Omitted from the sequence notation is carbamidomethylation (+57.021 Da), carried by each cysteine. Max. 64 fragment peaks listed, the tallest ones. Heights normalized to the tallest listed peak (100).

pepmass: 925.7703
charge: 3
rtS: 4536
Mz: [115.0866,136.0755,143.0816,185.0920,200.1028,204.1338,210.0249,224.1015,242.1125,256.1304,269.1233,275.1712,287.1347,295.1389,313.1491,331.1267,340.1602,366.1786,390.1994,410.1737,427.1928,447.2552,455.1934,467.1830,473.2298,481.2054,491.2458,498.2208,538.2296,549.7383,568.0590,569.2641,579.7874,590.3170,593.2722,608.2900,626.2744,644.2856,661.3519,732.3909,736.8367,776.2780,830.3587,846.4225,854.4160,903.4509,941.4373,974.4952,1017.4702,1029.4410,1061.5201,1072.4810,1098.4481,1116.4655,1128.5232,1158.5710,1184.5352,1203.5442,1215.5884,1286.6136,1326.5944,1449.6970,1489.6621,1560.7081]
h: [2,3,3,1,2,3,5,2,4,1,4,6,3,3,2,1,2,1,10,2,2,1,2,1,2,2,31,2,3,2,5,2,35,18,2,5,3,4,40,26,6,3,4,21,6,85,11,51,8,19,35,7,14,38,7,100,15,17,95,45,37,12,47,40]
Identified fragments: y2 +GK = 204.1338, y3 +A = 275.1712, y4 +D = 390.1994, y5 +T = 491.2458, y6 +V = 590.3170, y7 +A = 661.3519, y8 +A = 732.3909, y9 +N = 846.4225, y10 +G = 903.4509, y11 +A = 974.4952, y12 +S = 1061.5201, y13 +P = 1158.5710, y13 2+ = 579.7874, y14 +G = 1215.5884, y14 2+ = 608.2900, y15 +A = 1286.6136, y16 +Y = 1449.6970, b2 +AA = 143.0816, b3 +G = 200.1028, b4 +S = 287.1347, b11 = 1029.4410, b12 +S = 1116.4655, b14 +PL = 1326.5944, b15 +Y = 1489.6621, b16 +A = 1560.7081, y5-H2O = 473.2298, b4-H2O = 269.1233, b5-H2O = 340.1602, b6-H2O = 455.1934, b12-H2O = 1098.4481, b12-H2O 2+ = 549.7383, b15-NH3 2+ = 736.8367, b26-H2O 2+ = 1184.5352, a2 = 115.0866, internal-SP = 185.0920, internal-GPS-H2O = 224.1015, internal-GPS = 242.1125, internal-PSA = 256.1304, internal-AGPS = 313.1491, internal-GSAD = 331.1267, internal-PSAGN = 427.1928, immonium Y = 136.0755
Likeliest peptide: AAGSADGNTFHSPLYAGPSAGNAAVTDAGK
Reliability: 99%
Modifications: none; Error: -0.2 ppm; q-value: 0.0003; Source protein: AB hydrolase-1 domain-containing protein (CHLRE_12g532200v5, A0A2K3D4X5); Protein positions: 45-74; Order taken from the database: A5-H11, P13-L14, G29-K30

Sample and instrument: The biological material was derived from Chlamydomonas reinhardtii. The sample: material: isolated lipid droplets; treatment: nitrogen starvation; genotype: wild type. Proteins were proteolysed with trypsin. Spectrometer: Q Exactive HF.